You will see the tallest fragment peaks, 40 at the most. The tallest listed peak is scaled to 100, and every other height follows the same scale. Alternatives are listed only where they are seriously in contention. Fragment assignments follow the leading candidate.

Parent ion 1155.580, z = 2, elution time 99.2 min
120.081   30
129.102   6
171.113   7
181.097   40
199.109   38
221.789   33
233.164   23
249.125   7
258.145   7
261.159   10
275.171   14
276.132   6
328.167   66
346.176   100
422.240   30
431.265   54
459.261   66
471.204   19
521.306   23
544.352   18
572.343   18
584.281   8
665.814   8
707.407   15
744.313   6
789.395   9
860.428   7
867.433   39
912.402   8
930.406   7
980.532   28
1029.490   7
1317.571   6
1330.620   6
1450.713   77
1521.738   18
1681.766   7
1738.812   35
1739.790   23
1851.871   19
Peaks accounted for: 275.171 (y2); 422.240 (y3); 521.306 (y4); 707.407 (y6); 867.433 (y7); 980.532 (y8); 1450.713 (y12); 1521.738 (y13); 1681.766 (y14); 1738.812 (y15); 1851.871 (y16); 199.109 (b2); 346.176 (b3); 459.261 (b4); 572.343 (b5); 789.395 (b7); 860.428 (b8); 1330.620 (b12); 129.102 (y1-H2O); 258.145 (y2-NH3); 181.097 (b2-H2O); 328.167 (b3-H2O); 171.113 (a2); 431.265 (a4); 544.352 (a5); 233.164 (FI-CO internal); 249.125 (TF internal); 261.159 (FI internal); 276.132 (FQ internal); 471.204 (PC[+57.0215]NV internal); 584.281 (PC[+57.0215]NVI internal); 744.313 (PC[+57.0215]NVIC[+57.0215] internal); 120.081 (immonium F)
Proposed peptide: PTFILGC[+57.0215]APC[+57.0215]NVIC[+57.0215]SVVFQK
Confidence: 0.99
Share of listed intensity explained: 90%
Cleavages seen: 13 of 19
Protein: Cytochrome P450 2C8 (CYP2C8, P10632)
Residues: 166-185
Species: Homo sapiens
Neutral mass: 2309.145 Da

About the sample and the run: The sample is from Homo sapiens. Experimental condition: material: liver tissue; method: LC-MS/MS, Q Exactive HF. For these spectra the fragmentation method was HCD.